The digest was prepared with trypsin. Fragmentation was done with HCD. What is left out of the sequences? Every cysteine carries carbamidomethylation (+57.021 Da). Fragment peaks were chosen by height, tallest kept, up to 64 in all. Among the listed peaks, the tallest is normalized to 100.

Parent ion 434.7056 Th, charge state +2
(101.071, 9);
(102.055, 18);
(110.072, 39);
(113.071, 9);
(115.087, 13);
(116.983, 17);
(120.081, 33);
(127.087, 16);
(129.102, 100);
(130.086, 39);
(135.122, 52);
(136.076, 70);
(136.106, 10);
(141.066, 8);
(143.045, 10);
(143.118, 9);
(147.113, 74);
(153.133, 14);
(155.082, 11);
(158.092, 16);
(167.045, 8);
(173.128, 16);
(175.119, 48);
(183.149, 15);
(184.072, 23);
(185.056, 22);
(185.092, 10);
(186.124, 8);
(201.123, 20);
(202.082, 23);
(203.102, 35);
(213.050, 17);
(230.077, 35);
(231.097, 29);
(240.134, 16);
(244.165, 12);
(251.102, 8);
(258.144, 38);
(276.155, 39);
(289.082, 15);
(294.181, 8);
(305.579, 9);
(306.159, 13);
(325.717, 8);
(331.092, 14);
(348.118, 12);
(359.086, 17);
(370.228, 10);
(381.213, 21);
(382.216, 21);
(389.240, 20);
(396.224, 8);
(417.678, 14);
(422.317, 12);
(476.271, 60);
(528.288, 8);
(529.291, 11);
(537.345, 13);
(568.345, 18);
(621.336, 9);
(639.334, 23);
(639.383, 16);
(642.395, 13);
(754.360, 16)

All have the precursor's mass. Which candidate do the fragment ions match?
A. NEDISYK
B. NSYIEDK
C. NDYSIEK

C, which is NDYSIEK.

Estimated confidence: 99%
Interpreted peaks: 102.055 = imm E, 129.102 = y1-H2O, 130.086 = y1-NH3, 136.076 = imm Y, 147.113 = y1, 202.082 = a2, 213.050 = b2-NH3, 230.077 = b2, 258.144 = y2-H2O, 276.155 = y2, 389.240 = y3, 476.271 = y4, 639.334 = y5, 754.360 = y6